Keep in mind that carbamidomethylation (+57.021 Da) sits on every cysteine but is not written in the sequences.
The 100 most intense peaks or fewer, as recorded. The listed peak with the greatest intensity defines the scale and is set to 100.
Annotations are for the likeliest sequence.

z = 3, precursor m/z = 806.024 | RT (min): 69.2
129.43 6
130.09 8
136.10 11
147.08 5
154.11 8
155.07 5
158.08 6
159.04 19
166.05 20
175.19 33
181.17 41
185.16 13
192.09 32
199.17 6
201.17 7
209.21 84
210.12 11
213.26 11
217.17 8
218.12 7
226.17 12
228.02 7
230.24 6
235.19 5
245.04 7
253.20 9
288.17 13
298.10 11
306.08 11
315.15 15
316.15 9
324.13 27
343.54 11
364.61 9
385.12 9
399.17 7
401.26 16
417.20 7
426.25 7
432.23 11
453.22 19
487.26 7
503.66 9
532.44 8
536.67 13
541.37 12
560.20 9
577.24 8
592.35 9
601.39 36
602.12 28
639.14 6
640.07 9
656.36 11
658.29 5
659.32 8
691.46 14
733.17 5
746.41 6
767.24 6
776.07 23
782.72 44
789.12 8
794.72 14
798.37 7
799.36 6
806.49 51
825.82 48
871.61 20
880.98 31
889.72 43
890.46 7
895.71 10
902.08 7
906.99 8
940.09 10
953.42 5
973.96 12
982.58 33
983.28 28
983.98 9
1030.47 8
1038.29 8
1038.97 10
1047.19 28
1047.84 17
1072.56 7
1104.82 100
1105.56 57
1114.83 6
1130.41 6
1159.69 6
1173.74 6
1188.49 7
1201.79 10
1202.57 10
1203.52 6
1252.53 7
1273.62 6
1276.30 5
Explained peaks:
y1: 175.19
y3: 401.26
y3^2+: 201.17
y8: 1072.56
y9^2+: 601.39
y12^2+: 776.07
y13^2+: 825.82
y14^2+: 889.72
y15^2+: 982.58
y16^2+: 1047.19
y17^2+: 1104.82
y18^3+: 782.72
b2: 209.21
b3: 324.13
b4: 453.22
b8: 953.42
y6-NH3: 798.37
y9-H2O^2+: 592.35
b3-H2O: 306.08
a2: 181.17
imm W: 159.04
Proposed peptide: AHDEWQVSFDEWAEREPER
ID confidence: 0.99
Other candidates: none in contention
Molecular formula: C106H146N30O36; Calculated monoisotopic mass: 2415.0516 Da; Intensity explained: 42%

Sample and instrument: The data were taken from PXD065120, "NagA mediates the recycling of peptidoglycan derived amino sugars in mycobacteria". Species of origin: Mycolicibacterium smegmatis. The sample: material: whole cells; medium: Middlebrook 7H9; time: mid-exponential phase (OD600 0.8); genotype: nagA deletion mutant. The proteins had been digested by trypsin. Recorded on Orbitrap Fusion. Fragments were measured at unit resolution, so match them within 0.5 m/z.